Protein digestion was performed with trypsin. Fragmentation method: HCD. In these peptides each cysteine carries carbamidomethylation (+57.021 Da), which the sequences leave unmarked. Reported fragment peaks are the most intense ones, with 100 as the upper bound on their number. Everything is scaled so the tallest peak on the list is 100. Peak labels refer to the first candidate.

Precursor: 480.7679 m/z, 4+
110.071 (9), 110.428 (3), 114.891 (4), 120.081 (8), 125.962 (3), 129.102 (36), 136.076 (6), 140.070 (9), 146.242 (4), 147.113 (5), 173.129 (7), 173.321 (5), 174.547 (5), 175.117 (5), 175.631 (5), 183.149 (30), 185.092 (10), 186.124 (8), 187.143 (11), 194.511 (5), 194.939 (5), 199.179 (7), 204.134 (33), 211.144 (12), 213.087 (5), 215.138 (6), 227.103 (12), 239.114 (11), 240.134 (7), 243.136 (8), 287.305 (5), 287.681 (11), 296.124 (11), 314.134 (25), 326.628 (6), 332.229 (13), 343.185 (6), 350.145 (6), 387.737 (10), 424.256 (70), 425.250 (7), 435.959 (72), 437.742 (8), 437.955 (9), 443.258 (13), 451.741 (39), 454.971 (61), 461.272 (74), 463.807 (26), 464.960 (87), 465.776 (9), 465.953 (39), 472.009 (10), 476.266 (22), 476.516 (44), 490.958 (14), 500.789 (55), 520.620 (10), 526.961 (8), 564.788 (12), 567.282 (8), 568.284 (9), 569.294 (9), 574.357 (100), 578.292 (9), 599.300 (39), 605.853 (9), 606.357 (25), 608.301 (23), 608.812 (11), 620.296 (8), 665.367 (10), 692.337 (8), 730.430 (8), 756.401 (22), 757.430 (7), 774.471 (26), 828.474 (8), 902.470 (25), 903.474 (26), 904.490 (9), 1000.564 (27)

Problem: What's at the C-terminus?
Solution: Lysine [K].

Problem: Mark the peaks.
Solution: 147.11 y1 +K; 204.13 y2 +G; 332.23 y3 +K; 461.27 y4 +E; 574.36 y5 +I; 287.68 y5^2; 774.47 y7 +SL; 387.74 y7^2; 1000.56 y9 +PE; 500.79 y9^2; 605.85 y11^2 +PI; 129.10 y1-H2O; 186.12 y2-H2O; 443.26 y4-H2O; 213.09 b2-NH3; 692.34 b6-H2O; 902.47 b8-H2O; 451.74 b8-H2O^2; 564.79 b10-H2O^2; 608.30 b11-H2O^2; 476.27 precursor-H2O^4; 183.15 internal PI-CO; 187.14 internal TI-CO; 211.14 internal PI; 215.14 internal TI; 227.10 internal PE; 239.11 internal TH; 243.14 internal IE; 296.12 internal PES-H2O; 314.13 internal PES; 110.07 imm H; 476.52 precursor-H2O^4 iso1; 903.47 b8-H2O iso1

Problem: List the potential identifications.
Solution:
  QTIETHPIPESLIEKGK: 99%

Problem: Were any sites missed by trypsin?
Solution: Uncut after K15; total 1.